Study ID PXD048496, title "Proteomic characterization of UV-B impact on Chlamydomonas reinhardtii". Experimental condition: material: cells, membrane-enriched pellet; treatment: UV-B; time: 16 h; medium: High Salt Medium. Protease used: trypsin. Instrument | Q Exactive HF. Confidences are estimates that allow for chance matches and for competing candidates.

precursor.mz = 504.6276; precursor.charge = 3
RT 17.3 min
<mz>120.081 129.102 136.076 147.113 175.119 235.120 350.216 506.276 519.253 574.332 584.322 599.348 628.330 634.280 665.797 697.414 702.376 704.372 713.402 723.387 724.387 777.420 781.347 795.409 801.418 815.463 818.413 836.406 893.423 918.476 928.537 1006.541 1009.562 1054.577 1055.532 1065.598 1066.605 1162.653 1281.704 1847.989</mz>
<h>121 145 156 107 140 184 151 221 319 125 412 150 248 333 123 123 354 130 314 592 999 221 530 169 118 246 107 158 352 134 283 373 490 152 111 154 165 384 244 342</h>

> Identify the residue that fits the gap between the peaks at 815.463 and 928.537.
The distance between the peaks is 113.074, which fits the residue mass of leucine or isoleucine (L/I), 113.084.

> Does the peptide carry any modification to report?
No, none to report.

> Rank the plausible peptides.
VLHPHLLNENVVK, probability 99%

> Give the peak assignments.
y1 +K 147.113, y6 702.376, y7 +L 815.463, y8 +L 928.537, y9 +H 1065.598, y10 +P 1162.653, b3 +VLH 350.216, b5 +PH 584.322, b6 +L 697.414, y1-H2O 129.102, y11-H2O 1281.704, internal PHLLNE 704.372, y9 iso1 1066.605